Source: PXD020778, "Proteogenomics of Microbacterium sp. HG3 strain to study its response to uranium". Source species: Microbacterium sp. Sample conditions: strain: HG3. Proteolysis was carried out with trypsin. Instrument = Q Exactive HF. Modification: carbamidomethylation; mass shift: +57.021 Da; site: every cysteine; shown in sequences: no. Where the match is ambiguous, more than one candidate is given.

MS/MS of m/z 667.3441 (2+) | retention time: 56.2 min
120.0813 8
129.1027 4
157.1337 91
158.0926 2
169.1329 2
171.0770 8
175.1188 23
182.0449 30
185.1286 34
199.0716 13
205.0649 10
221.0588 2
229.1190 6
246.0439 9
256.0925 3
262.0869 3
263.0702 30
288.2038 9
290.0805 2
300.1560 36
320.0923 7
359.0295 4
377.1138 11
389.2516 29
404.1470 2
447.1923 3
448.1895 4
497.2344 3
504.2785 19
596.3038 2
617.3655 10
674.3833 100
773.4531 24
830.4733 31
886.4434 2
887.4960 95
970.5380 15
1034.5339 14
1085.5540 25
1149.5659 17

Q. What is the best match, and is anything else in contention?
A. ALDM(ox)GGVGLDTLR
Probability: 99%

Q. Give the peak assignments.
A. y1+ at 175.12; y2+ at 288.20; y3+ at 389.25; y4+ at 504.28; y5+ at 617.37; y6+ at 674.38; y7+ at 773.45; y8+ at 830.47; y9+ at 887.50; y10+ at 1034.53; y11+ at 1149.57; b2+ at 185.13; b3+ at 300.16; b4+ at 447.19; y1-NH3+ at 158.09; y10-CH4SO+ at 970.54; y11-CH4SO+ at 1085.55; b6-CH4SO+ at 497.23; b7-CH4SO+ at 596.30; a2+ at 157.13; int(M(ox)G) at 205.06; int(LD) at 229.12; int(M(ox)GG) at 262.09; int(DM(ox)) at 263.07; int(DM(ox)G) at 320.09; int(DM(ox)GG) at 377.11

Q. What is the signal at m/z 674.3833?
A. The ion observed at m/z 674.3833 is y6+. It represents the last 6 residues (GLDTLR), charge 1+.

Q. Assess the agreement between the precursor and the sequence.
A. Referenced to the computed m/z of 667.3427, the error is +2.2 ppm.

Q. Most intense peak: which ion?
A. It is y6+ at m/z 674.3833: the last 6 residues (GLDTLR), charge 1+.

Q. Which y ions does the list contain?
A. y1, y2, y3, y4, y5, y6, y7, y8, y9, y10 and y11.